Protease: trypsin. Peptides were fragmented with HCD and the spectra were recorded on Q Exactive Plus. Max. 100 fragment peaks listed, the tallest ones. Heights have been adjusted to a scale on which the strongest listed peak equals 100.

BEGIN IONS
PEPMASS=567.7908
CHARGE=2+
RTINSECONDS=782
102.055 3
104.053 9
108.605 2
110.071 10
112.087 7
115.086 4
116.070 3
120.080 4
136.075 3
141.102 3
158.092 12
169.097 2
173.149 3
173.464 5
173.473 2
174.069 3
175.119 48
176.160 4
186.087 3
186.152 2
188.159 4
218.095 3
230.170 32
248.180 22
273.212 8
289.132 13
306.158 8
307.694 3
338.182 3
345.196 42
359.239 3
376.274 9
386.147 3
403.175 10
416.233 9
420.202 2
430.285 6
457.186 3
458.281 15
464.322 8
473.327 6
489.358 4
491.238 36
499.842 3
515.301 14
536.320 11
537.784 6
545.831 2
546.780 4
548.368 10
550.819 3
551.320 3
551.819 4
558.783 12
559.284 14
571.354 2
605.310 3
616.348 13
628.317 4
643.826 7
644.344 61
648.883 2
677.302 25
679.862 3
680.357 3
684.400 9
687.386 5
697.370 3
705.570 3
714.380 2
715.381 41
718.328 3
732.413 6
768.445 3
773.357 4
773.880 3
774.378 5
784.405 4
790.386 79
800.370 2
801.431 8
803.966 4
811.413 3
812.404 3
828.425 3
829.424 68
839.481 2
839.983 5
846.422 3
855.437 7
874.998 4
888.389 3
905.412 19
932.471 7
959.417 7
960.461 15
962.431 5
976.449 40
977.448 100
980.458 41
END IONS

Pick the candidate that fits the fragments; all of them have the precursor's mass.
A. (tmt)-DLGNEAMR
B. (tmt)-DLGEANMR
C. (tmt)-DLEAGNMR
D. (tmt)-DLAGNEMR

B; (tmt)-DLGEANMR. Series b and y, matched ions: 9 for A, 13 for B, 10 for C and 8 for D.

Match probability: 99%
Explained peaks:
- 102.055: imm E
- 104.053: imm M
- 112.087: imm R-17
- 158.092: y1-17
- 175.119: y1
- 186.087: int. AN
- 230.170: cleaved tag
- 289.132: y2-17
- 306.158: y2
- 345.196: b1
- 403.175: y3-17
- 420.202: y3
- 430.285: a2
- 458.281: b2
- 491.238: y4
- 515.301: b3
- 558.783: prec-18(2+)
- 559.284: prec-18(2+) M+1
- 616.348: a4
- 644.344: b4
- 677.302: y6
- 687.386: a5
- 697.370: b5-18
- 715.381: b5
- 773.357: y7-17
- 790.386: y7
- 801.431: a6
- 811.413: b6-18
- 812.404: b6-17
- 829.424: b6
- 932.471: a7
- 960.461: b7